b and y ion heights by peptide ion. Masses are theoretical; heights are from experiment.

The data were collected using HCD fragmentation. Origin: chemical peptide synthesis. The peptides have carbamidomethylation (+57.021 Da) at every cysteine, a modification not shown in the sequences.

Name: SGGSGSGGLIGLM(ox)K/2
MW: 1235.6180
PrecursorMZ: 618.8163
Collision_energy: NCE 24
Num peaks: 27
145.061 13 b2
147.113 17 y1
202.082 22 b3
289.114 27 b4
294.148 30 y2
346.136 11 b5
407.232 6 y3
433.168 12 b6
464.254 100 y4
474.763 3 y10 2+
490.189 4 b7
518.279 17 y11 2+
546.790 31 y12 2+
575.300 15 y13 2+
577.338 38 y5
660.295 14 b9
690.422 8 y6
747.443 22 y7
773.379 18 b10
804.465 56 y8
830.400 4 b11
891.497 33 y9
943.484 7 b12
948.518 54 y10
1035.550 11 y11
1090.520 4 b13
1092.572 5 y12

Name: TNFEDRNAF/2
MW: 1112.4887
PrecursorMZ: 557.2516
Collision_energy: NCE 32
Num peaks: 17
166.086 24 y1
216.098 61 b2
237.123 5 y2
351.166 1 y3
363.166 5 b3
439.194 2 b7 2+
449.706 2 y7 2+
474.712 1 b8 2+
492.209 1 b4
507.267 15 y4
622.294 45 y5
751.337 60 y6
763.337 2 b6
877.380 6 b7
898.405 100 y7
948.417 6 b8
1012.448 8 y8

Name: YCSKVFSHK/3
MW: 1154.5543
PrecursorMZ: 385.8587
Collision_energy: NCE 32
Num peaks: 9
147.113 100 y1
284.172 40 y2
371.204 38 y3
373.221 15 y6 2+
416.737 20 y7 2+
496.753 55 y8 2+
518.272 75 y4
617.341 62 y5
745.436 19 y6

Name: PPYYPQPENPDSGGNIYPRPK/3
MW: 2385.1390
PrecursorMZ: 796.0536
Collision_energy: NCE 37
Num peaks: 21
147.113 12 y1
195.113 8 b2
244.166 18 y2
358.176 28 b3
400.267 5 y3
497.319 59 y4
521.239 82 b4
618.292 15 b5
650.836 11 y12 2+
660.383 62 y5
746.351 100 b6
773.467 28 y6
887.510 17 y7
944.531 22 y8
972.446 23 b8
1001.553 38 y9
1086.489 26 b9
1088.585 53 y10
1203.612 22 y11
1300.664 34 y12
1414.707 5 y13

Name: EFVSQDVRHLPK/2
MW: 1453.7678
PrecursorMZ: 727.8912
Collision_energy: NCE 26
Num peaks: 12
244.166 100 y2
277.118 15 b2
494.309 6 y4
540.301 6 y9 2+
549.770 6 b9 2+
589.836 17 y10 2+
606.312 28 b10 2+
663.370 7 y11 2+
749.478 8 y6
1079.596 18 y9
1098.533 6 b9
1211.617 85 b10

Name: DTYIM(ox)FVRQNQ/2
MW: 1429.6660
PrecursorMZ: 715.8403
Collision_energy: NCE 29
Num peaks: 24
147.076 24 y1
217.082 20 b2
261.119 21 y2
380.145 56 b3
389.178 7 y3
469.729 7 y7 2+
493.229 28 b4
521.755 1 b8 2+
526.271 13 y8 2+
545.279 99 y4
585.784 2 b9 2+
607.803 6 y9 2+
640.265 17 b5
642.806 2 b10 2+
644.347 40 y5
787.333 11 b6
791.416 82 y6
886.401 5 b7
938.451 100 y7
1042.503 16 b8
1051.535 30 y8
1170.561 7 b9
1214.599 7 y9
1284.604 7 b10